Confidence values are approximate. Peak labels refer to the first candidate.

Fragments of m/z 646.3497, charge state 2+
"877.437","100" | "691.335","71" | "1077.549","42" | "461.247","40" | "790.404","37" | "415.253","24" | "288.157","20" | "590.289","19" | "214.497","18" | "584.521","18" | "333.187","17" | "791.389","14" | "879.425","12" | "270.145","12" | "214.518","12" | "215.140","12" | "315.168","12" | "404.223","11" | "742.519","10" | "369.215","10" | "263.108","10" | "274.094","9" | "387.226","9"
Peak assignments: 333.19: y3+ | 404.22: y4+ | 461.25: y5+ | 590.29: y6+ | 691.34: y7+ | 790.40: y8+ | 877.44: y9+ | 1077.55: y10+ | 215.14: b2+ | 415.25: b3+ | 270.15: int K(+72.02)S-H2O | 288.16: int K(+72.02)S
Top hit: TLK(+72.02)SVTEGASAR, probability 90%
Precursor error: +5.3 ppm; Matched intensity: 75%; Order not shown by the fragments: T1-L2, S10-R12

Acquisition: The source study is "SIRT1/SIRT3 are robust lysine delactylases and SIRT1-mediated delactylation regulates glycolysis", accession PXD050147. Source organism: Homo sapiens. Recorded for this sample: strain: HepG2; material: cells; health: hepatoblastoma; genotype: SIRT1 knockout; extract: lysine lactylation peptide enrichment (pan anti-Kla). Digested with trypsin. Mass spectrometer: Q Exactive HF. Fragmentation method: HCD.